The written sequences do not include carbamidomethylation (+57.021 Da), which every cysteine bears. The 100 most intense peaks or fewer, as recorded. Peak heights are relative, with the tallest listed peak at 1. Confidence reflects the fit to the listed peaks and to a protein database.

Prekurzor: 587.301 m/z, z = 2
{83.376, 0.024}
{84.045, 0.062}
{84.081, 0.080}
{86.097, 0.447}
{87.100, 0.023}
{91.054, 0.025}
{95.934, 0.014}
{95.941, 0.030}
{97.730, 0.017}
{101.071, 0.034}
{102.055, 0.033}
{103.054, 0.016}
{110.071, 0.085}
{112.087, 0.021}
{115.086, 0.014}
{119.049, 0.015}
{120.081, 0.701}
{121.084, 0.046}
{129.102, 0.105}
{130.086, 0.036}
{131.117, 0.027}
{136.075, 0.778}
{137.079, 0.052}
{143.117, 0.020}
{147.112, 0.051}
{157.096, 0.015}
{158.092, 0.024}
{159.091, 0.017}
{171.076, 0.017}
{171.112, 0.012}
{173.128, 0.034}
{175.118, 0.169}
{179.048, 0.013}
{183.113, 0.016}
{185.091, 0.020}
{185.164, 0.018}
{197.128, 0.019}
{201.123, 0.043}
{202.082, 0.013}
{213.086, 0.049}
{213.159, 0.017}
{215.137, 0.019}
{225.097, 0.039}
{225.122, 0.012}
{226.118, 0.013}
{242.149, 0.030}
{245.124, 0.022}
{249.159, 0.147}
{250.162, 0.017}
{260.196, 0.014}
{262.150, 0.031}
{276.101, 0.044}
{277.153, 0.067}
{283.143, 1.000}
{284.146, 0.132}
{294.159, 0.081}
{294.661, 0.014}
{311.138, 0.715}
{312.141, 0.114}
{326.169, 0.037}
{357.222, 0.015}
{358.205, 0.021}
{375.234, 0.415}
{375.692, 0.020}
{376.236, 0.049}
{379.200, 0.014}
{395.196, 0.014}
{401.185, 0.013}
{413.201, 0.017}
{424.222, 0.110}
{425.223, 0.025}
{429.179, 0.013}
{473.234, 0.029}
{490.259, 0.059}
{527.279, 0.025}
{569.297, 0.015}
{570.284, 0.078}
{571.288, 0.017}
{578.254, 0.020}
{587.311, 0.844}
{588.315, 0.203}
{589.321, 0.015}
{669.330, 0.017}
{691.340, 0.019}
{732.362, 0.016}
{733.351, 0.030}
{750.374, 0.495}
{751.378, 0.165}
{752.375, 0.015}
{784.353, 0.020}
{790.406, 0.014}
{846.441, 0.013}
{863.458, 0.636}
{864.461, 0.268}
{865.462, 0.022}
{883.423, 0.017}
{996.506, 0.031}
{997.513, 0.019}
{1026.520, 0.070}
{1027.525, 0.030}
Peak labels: 86.097 immonium L/I, 87.100 immonium L/I 13C, 112.087 immonium R-NH3, 120.081 immonium F, 121.084 immonium F 13C, 136.075 immonium Y, 137.079 immonium Y 13C, 158.092 y_1-NH3+, 173.128 int(LS-CO), 175.118 y_1+, 183.113 int(LS-H2O), 185.091 int(PD-CO), 201.123 int(LS), 213.086 int(PD), 245.124 y_2-NH3+, 249.159 int(YL-CO), 250.162 int(YL-CO) 13C, 262.150 y_2+, 277.153 int(YL), 283.143 a_2+, 284.146 a_2+ 13C, 294.159 y_5++, 294.661 y_5++ 13C, 311.138 b_2+, 312.141 b_2+ 13C, 326.169 int(PDL), 357.222 y_3-H2O+, 358.205 y_3-NH3+, 375.234 y_3+, 375.692 y_6++, 376.236 y_3+ 13C, 413.201 int(PDLS), 424.222 b_3+, 425.223 b_3+ 13C, 473.234 y_4-NH3+, 490.259 y_4+, 569.297 y_5-H2O+, 570.284 y_5-NH3+, 571.288 y_5-NH3+ 13C, 732.362 y_6-H2O+, 733.351 y_6-NH3+, 750.374 y_6+, 751.378 y_6+ 13C, 752.375 y_6+ 13C2, 863.458 y_7+, 864.461 y_7+ 13C, 865.462 y_7+ 13C2, 1026.520 y_8+, 1027.525 y_8+ 13C
Best candidate: FYLYPDLSR (fairly confident) / FYLYPDISR (doubtful)
Molecular formula: C57H80N12O15
Bonds covered: 8 of 8
Stretches of unproven order: none

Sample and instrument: Species sampled: Mus musculus. The study asks how loss of the adaptor protein GRB2 in microglia affects brain development and cerebrospinal fluid homeostasis. Whole brains from control (Grb2 fl/fl) mice and hydrocephalic mice with microglia-specific Grb2 deletion (Cx3cr1-Cre Grb2 fl/fl) were compared by label-free proteomics. The sample: material: whole brain; genotype: wild type (Grb2 fl/fl control). Proteins were proteolysed with trypsin. Precursors were fragmented using HCD; instrument: Q Exactive Plus.